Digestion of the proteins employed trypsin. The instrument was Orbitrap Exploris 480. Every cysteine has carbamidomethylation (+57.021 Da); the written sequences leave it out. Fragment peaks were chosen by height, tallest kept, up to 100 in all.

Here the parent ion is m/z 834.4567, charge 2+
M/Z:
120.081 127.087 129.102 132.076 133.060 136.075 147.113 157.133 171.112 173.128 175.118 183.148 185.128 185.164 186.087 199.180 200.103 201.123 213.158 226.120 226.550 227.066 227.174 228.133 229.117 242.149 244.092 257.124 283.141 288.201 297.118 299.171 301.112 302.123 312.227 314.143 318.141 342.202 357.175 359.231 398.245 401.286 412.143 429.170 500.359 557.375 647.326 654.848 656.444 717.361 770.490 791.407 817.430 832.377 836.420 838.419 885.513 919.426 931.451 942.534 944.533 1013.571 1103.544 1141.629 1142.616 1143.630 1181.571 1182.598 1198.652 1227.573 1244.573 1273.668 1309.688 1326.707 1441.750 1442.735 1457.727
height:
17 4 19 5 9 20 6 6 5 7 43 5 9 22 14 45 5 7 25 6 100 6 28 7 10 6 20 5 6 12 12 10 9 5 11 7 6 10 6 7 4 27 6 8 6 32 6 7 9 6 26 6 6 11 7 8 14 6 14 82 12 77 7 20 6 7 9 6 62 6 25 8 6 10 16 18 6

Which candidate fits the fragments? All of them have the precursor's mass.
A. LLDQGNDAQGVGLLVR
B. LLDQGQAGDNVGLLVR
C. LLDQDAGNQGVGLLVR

Select B (LLDQGQAGDNVGLLVR). Matching the b and y ions to the spectrum gives 10 for A, 13 for B and 9 for C.

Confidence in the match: very high, 99%
Peak assignments:
* 175.118 = y1
* 500.359 = y4
* 557.375 = y5
* 656.444 = y6
* 770.490 = y7
* 885.513 = y8
* 942.534 = y9
* 1013.571 = y10
* 1141.629 = y11
* 1198.652 = y12
* 1326.707 = y13
* 227.174 = b2
* 342.202 = b3
* 1309.688 = y13-NH3
* 654.848 = y13-H2O 2+
* 199.180 = a2
* 171.112 = int(GL)
* 185.164 = int(LV-CO)
* 186.087 = int(QG)
* 200.103 = int(QA)
* 201.123 = int(LD-CO)
* 213.158 = int(LV)
* 229.117 = int(LD)
* 244.092 = int(DQ)
* 257.124 = int(GQA)
* 301.112 = int(DQG)
* 314.143 = int(QGQ)
* 357.175 = int(LDQ)
* 429.170 = int(DQGQ)